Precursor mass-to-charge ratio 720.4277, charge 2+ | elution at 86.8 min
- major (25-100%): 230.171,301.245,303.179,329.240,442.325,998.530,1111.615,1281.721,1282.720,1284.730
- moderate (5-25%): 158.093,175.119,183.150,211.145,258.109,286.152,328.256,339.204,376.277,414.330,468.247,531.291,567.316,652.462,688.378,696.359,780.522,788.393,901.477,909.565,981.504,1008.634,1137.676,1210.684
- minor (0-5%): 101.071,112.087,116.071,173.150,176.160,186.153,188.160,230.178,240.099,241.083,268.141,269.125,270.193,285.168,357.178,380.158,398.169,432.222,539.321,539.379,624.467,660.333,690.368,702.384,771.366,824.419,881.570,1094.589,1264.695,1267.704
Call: [TMT6plex]-VIPLQEVEQR - 99%
Chemical formula: C61[13C]4H111N16[15N]O19
Theoretical neutral mass: 1438.8347 Da
Mass error: +4.3 ppm
Backbone bonds with an ion: 9 of 9
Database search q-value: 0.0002
Taxon: Desulfitobacterium hafniense
Order not shown by the fragments: none
Explained peaks: 998.530 = y8; 329.240 = b1; 230.171 = whole tag; 442.325 = b2; 301.245 = a1; 1111.615 = y9; 303.179 = y2; 175.119 = y1; 468.247 = PLQE internal; 909.565 = b6; 339.204 = PLQ internal; 652.462 = b4; 531.291 = y4; 286.152 = y2-NH3; 780.522 = b5; 183.150 = IP-CO internal; 414.330 = a2; 258.109 = QE internal; 901.477 = y7; 981.504 = y8-NH3; 567.316 = PLQEV internal; 788.393 = y6; 211.145 = IP internal; 158.093 = y1-NH3; 1137.676 = b8; 1008.634 = b7; 696.359 = PLQEVE internal; 357.178 = QEV internal; 240.099 = QE-H2O internal; 660.333 = y5; 881.570 = a6; 101.071 = imm. Q; 624.467 = a4; 432.222 = y3; 1094.589 = y9-NH3; 771.366 = y6-NH3; 539.379 = b3; 285.168 = y2-H2O; 112.087 = imm. R-NH3

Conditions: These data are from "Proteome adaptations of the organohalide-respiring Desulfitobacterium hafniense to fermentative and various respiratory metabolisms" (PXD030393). Sample from Desulfitobacterium hafniense DCB-2. Experimental condition: strain: DCB-2; material: cells; extract: OFF-Gel peptide fraction; fraction: 02. Protease for the digest: trypsin. Acquisition: HCD on Orbitrap Fusion Lumos.